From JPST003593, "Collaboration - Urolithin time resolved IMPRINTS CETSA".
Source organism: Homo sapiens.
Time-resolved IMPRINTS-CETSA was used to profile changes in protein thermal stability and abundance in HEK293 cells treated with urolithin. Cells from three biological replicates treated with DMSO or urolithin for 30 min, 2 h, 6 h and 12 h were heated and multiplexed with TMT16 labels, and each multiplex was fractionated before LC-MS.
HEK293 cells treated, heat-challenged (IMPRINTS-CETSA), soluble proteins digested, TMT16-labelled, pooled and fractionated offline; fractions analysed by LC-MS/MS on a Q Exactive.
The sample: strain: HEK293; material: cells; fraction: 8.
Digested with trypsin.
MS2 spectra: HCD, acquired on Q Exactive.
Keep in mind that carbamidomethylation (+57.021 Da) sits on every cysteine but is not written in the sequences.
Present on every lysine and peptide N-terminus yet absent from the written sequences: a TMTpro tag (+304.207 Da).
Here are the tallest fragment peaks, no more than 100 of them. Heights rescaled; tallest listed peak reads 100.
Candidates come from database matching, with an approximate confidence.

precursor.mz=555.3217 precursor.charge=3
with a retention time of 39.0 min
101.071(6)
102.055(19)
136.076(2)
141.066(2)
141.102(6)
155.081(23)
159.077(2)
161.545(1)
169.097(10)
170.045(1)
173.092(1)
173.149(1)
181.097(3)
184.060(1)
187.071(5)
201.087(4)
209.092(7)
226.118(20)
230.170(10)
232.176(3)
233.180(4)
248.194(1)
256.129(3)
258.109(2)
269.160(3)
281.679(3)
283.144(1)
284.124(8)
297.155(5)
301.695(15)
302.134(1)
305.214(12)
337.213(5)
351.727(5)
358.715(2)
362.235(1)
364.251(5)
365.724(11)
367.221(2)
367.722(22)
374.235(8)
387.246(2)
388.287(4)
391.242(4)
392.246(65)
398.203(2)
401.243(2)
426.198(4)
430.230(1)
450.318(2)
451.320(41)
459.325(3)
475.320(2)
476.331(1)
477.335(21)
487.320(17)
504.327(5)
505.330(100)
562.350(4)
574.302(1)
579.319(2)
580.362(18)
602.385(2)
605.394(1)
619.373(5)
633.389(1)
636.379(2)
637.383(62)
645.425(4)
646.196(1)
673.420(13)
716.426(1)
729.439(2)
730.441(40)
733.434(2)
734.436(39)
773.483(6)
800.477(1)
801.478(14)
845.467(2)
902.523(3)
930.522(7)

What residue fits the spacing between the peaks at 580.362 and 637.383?
They sit 57.021 apart, and that matches glycine (G) (residue mass 57.021).

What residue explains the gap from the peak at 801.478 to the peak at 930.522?
Observed 129.044, residue mass 129.043, matched to glutamate (E).

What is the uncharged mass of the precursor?
Evaluating 3 × (m/z − 1.00728) gives 1662.943 Da.

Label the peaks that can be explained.
102.06 is imm. E, 141.10 is internal PA-CO, 155.08 is internal PG, 159.08 is internal GE-CO, 169.10 is internal PA, 173.09 is internal AE-CO, 187.07 is internal GE, 201.09 is internal AE, 226.12 is internal PAG, 258.11 is internal GAE, 281.68 is y2-H2O++, 284.12 is internal EPG, 297.16 is internal PAGA, 305.21 is cleaved tag, 358.72 is y4-H2O++, 364.25 is a1, 367.72 is y4++, 392.25 is b1, 426.20 is internal PAGAE, 451.32 is y1, 477.34 is a2, 487.32 is b2-H2O, 505.33 is b2, 562.35 is y2-H2O, 580.36 is y2, 602.39 is b3, 619.37 is y3-H2O, 637.38 is y3, 645.43 is a4, 673.42 is b4, 716.43 is y4-H2O, 730.44 is b5, 734.44 is y4, 773.48 is a6, 801.48 is b6, 845.47 is y5-H2O, 902.52 is a7, 930.52 is b7

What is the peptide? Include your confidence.
SIPAGAEPGEK
Match probability: 0.99